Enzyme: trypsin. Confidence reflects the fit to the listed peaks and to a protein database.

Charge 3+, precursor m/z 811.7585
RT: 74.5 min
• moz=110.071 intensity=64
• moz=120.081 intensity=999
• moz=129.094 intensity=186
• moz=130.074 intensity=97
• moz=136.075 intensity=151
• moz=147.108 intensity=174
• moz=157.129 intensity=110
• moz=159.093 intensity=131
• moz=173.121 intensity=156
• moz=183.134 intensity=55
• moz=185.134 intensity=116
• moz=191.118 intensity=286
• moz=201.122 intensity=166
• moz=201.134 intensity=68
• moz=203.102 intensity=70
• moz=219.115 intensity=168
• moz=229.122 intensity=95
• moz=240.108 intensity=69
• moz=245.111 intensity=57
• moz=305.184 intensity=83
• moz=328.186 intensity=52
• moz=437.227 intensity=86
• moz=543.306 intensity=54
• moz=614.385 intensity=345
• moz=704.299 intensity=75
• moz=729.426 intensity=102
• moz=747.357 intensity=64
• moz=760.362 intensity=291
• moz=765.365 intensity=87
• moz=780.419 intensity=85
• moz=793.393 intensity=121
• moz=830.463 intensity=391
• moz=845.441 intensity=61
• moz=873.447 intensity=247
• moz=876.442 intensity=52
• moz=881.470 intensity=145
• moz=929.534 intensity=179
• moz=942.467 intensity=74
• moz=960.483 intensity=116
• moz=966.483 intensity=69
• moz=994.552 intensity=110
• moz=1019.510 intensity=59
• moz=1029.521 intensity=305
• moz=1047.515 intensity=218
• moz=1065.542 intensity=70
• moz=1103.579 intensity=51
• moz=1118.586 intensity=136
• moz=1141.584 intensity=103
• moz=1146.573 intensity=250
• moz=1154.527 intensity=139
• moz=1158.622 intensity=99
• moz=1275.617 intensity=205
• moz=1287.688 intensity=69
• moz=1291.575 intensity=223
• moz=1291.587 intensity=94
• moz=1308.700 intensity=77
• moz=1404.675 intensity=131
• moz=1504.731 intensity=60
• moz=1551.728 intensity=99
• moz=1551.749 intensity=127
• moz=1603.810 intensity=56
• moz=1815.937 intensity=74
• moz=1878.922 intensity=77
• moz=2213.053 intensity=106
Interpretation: [Gln->pyro-Glu]-QRLESYISSVEQTVTDPVLSAK - 99%
Modifications: cyclisation to pyroglutamate on the N-terminus
Chemical formula: C106H173N27O38
Calculated monoisotopic mass: 2432.2435 Da
Precursor mass error: +4.2 ppm
Intensity explained: 45%
Bond coverage: 12 of 21
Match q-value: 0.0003
Annotated peaks: 136.075 (imm. Y) | 191.118 (b3 2+) | 201.122 (y2-NH3) | 305.184 (y3) | 437.227 (b7 2+) | 614.385 (y6) | 729.426 (y7) | 760.362 (b6) | 793.393 (b14-H2O 2+) | 830.463 (y8) | 873.447 (b7) | 929.534 (y9) | 942.467 (b8-H2O) | 960.483 (b8) | 1029.521 (b9-H2O) | 1047.515 (b9) | 1118.586 (a10) | 1146.573 (b10) | 1158.622 (y11) | 1275.617 (b11) | 1287.688 (y12) | 1504.731 (b13) | 1603.810 (b14)